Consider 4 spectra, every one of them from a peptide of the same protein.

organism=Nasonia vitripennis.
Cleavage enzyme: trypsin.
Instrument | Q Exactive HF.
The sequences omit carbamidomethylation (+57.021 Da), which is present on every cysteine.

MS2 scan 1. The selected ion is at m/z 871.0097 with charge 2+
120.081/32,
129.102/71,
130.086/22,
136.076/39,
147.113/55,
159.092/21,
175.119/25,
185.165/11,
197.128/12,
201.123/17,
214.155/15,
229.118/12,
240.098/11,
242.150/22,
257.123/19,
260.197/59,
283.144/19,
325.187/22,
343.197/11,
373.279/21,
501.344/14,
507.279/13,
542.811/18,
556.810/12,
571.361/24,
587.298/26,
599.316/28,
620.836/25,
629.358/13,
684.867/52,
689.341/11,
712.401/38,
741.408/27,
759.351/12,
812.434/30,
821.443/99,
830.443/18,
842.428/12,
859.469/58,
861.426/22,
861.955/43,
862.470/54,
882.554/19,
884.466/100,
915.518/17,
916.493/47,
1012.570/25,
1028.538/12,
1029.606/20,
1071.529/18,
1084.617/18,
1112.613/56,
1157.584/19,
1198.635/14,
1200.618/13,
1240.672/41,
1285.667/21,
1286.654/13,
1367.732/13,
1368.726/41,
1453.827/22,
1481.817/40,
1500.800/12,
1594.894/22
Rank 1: IAREEIFGPVQQILK
Conf.: highly likely
Annotation:
120.081/32 [imm F],
129.102/71 [y1-H2O],
130.086/22 [y1-NH3],
136.076/39 [n/a],
147.113/55 [y1],
159.092/21 [n/a],
175.119/25 [n/a],
185.165/11 [n/a],
197.128/12 [PV internal],
201.123/17 [n/a],
214.155/15 [QI-CO internal],
229.118/12 [n/a],
240.098/11 [n/a],
242.150/22 [QI internal],
257.123/19 [QQ internal],
260.197/59 [y2],
283.144/19 [n/a],
325.187/22 [PVQ internal],
343.197/11 [n/a],
373.279/21 [y3],
501.344/14 [y4],
507.279/13 [b9++],
542.811/18 [n/a],
556.810/12 [b10++],
571.361/24 [n/a],
587.298/26 [n/a],
599.316/28 [b5],
620.836/25 [b11++],
629.358/13 [n/a],
684.867/52 [b12++],
689.341/11 [n/a],
712.401/38 [b6],
741.408/27 [b13++],
759.351/12 [n/a],
812.434/30 [n/a],
821.443/99 [n/a],
830.443/18 [n/a],
842.428/12 [b7-NH3],
859.469/58 [b7],
861.426/22 [n/a],
861.955/43 [n/a],
862.470/54 [n/a],
882.554/19 [y8],
884.466/100 [n/a],
915.518/17 [n/a],
916.493/47 [b8],
1012.570/25 [y9-NH3],
1028.538/12 [n/a],
1029.606/20 [y9],
1071.529/18 [n/a],
1084.617/18 [a10],
1112.613/56 [b10],
1157.584/19 [n/a],
1198.635/14 [n/a],
1200.618/13 [n/a],
1240.672/41 [b11],
1285.667/21 [n/a],
1286.654/13 [n/a],
1367.732/13 [n/a],
1368.726/41 [b12],
1453.827/22 [a13],
1481.817/40 [b13],
1500.800/12 [n/a],
1594.894/22 [b14]

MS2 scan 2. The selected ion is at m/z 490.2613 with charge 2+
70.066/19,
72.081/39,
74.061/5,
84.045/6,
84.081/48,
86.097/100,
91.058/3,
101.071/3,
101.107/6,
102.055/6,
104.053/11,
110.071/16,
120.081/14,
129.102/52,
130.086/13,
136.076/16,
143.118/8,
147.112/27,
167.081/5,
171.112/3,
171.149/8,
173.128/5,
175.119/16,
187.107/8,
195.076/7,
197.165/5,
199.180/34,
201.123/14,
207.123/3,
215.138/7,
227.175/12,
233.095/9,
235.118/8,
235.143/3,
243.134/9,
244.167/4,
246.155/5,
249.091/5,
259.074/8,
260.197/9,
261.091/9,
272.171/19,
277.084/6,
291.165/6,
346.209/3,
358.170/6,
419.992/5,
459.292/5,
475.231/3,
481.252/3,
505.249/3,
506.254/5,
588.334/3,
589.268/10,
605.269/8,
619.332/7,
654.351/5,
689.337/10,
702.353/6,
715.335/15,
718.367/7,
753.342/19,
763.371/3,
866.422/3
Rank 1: ILSM[+15.9949]IDSGK
Conf.: almost certain
Annotation:
70.066/19 [n/a],
72.081/39 [n/a],
74.061/5 [n/a],
84.045/6 [n/a],
84.081/48 [imm K-NH3],
86.097/100 [imm L/I],
91.058/3 [n/a],
101.071/3 [n/a],
101.107/6 [imm K],
102.055/6 [n/a],
104.053/11 [imm M],
110.071/16 [n/a],
120.081/14 [n/a],
129.102/52 [y1-H2O],
130.086/13 [y1-NH3],
136.076/16 [n/a],
143.118/8 [n/a],
147.112/27 [y1],
167.081/5 [n/a],
171.112/3 [n/a],
171.149/8 [n/a],
173.128/5 [n/a],
175.119/16 [n/a],
187.107/8 [y2-NH3],
195.076/7 [n/a],
197.165/5 [n/a],
199.180/34 [a2],
201.123/14 [n/a],
207.123/3 [n/a],
215.138/7 [n/a],
227.175/12 [b2],
233.095/9 [n/a],
235.118/8 [n/a],
235.143/3 [n/a],
243.134/9 [n/a],
244.167/4 [n/a],
246.155/5 [n/a],
249.091/5 [n/a],
259.074/8 [n/a],
260.197/9 [n/a],
261.091/9 [n/a],
272.171/19 [n/a],
277.084/6 [n/a],
291.165/6 [y3],
346.209/3 [n/a],
358.170/6 [n/a],
419.992/5 [n/a],
459.292/5 [n/a],
475.231/3 [n/a],
481.252/3 [precursor-H2O++],
505.249/3 [n/a],
506.254/5 [n/a],
588.334/3 [n/a],
589.268/10 [n/a],
605.269/8 [n/a],
619.332/7 [n/a],
654.351/5 [n/a],
689.337/10 [n/a],
702.353/6 [n/a],
715.335/15 [n/a],
718.367/7 [n/a],
753.342/19 [y7],
763.371/3 [n/a],
866.422/3 [y8]

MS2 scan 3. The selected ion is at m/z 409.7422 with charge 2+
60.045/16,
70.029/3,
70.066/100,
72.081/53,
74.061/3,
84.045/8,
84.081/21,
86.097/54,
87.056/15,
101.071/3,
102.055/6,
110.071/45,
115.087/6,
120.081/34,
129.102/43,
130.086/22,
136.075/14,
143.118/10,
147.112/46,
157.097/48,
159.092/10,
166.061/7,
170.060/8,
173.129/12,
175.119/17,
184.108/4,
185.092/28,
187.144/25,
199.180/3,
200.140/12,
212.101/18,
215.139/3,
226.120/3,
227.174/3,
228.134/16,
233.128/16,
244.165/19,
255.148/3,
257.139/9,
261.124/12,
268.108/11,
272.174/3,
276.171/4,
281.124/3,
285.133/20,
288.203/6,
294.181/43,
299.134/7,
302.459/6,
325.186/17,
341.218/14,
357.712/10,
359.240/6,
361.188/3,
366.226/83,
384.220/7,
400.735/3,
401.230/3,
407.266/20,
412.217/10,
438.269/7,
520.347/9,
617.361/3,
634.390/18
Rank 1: SPNIIFK
Conf.: almost certain
Annotation:
60.045/16 [a1],
70.029/3 [n/a],
70.066/100 [imm P],
72.081/53 [n/a],
74.061/3 [n/a],
84.045/8 [n/a],
84.081/21 [imm K-NH3],
86.097/54 [imm L/I],
87.056/15 [imm N],
101.071/3 [n/a],
102.055/6 [n/a],
110.071/45 [n/a],
115.087/6 [n/a],
120.081/34 [imm F],
129.102/43 [y1-H2O],
130.086/22 [y1-NH3],
136.075/14 [n/a],
143.118/10 [n/a],
147.112/46 [y1],
157.097/48 [a2],
159.092/10 [n/a],
166.061/7 [n/a],
170.060/8 [n/a],
173.129/12 [n/a],
175.119/17 [n/a],
184.108/4 [PN-CO internal],
185.092/28 [b2],
187.144/25 [n/a],
199.180/3 [II-CO internal],
200.140/12 [NI-CO internal],
212.101/18 [PN internal],
215.139/3 [n/a],
226.120/3 [n/a],
227.174/3 [II internal],
228.134/16 [NI internal],
233.128/16 [n/a],
244.165/19 [n/a],
255.148/3 [n/a],
257.139/9 [n/a],
261.124/12 [n/a],
268.108/11 [n/a],
272.174/3 [n/a],
276.171/4 [y2-H2O],
281.124/3 [b3-H2O],
285.133/20 [n/a],
288.203/6 [n/a],
294.181/43 [y2],
299.134/7 [b3],
302.459/6 [n/a],
325.186/17 [PNI internal],
341.218/14 [NII internal],
357.712/10 [y6-NH3++],
359.240/6 [n/a],
361.188/3 [n/a],
366.226/83 [y6++],
384.220/7 [n/a],
400.735/3 [precursor-H2O++],
401.230/3 [precursor-NH3++],
407.266/20 [y3],
412.217/10 [b4],
438.269/7 [PNII internal],
520.347/9 [y4],
617.361/3 [y5-NH3],
634.390/18 [y5]

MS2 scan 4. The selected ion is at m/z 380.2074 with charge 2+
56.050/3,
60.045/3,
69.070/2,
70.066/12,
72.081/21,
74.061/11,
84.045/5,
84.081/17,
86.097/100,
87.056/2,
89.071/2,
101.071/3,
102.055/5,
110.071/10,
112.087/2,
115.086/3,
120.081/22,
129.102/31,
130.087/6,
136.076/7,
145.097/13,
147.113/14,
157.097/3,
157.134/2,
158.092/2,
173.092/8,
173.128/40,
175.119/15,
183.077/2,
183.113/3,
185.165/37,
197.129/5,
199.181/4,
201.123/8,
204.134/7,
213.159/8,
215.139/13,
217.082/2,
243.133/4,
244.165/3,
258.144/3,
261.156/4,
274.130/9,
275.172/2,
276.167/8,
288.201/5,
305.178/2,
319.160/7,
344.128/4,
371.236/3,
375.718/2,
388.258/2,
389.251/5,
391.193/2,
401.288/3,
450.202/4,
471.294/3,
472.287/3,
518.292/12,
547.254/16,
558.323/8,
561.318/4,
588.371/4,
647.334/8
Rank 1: VIPMDGK
Conf.: almost certain
Annotation:
56.050/3 [n/a],
60.045/3 [n/a],
69.070/2 [n/a],
70.066/12 [imm P],
72.081/21 [imm V],
74.061/11 [n/a],
84.045/5 [n/a],
84.081/17 [imm K-NH3],
86.097/100 [imm L/I],
87.056/2 [n/a],
89.071/2 [n/a],
101.071/3 [n/a],
102.055/5 [n/a],
110.071/10 [n/a],
112.087/2 [n/a],
115.086/3 [n/a],
120.081/22 [n/a],
129.102/31 [y1-H2O],
130.087/6 [y1-NH3],
136.076/7 [n/a],
145.097/13 [n/a],
147.113/14 [y1],
157.097/3 [n/a],
157.134/2 [n/a],
158.092/2 [n/a],
173.092/8 [n/a],
173.128/40 [n/a],
175.119/15 [n/a],
183.077/2 [n/a],
183.113/3 [n/a],
185.165/37 [a2],
197.129/5 [n/a],
199.181/4 [n/a],
201.123/8 [n/a],
204.134/7 [y2],
213.159/8 [b2],
215.139/13 [n/a],
217.082/2 [n/a],
243.133/4 [n/a],
244.165/3 [n/a],
258.144/3 [n/a],
261.156/4 [n/a],
274.130/9 [y5++],
275.172/2 [n/a],
276.167/8 [n/a],
288.201/5 [n/a],
305.178/2 [n/a],
319.160/7 [y3],
344.128/4 [PMD internal],
371.236/3 [n/a],
375.718/2 [n/a],
388.258/2 [n/a],
389.251/5 [n/a],
391.193/2 [n/a],
401.288/3 [n/a],
450.202/4 [y4],
471.294/3 [n/a],
472.287/3 [n/a],
518.292/12 [n/a],
547.254/16 [y5],
558.323/8 [n/a],
561.318/4 [n/a],
588.371/4 [n/a],
647.334/8 [n/a]

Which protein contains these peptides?
Aldehyde dehydrogenase domain-containing protein (A0A7M7Q608).

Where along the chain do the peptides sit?
VIPMDGK (155-161), SPNIIFK (284-290), ILSMIDSGK (364-372), IAREEIFGPVQQILK (406-420).

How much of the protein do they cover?
Coverage 7% (38/511 residues).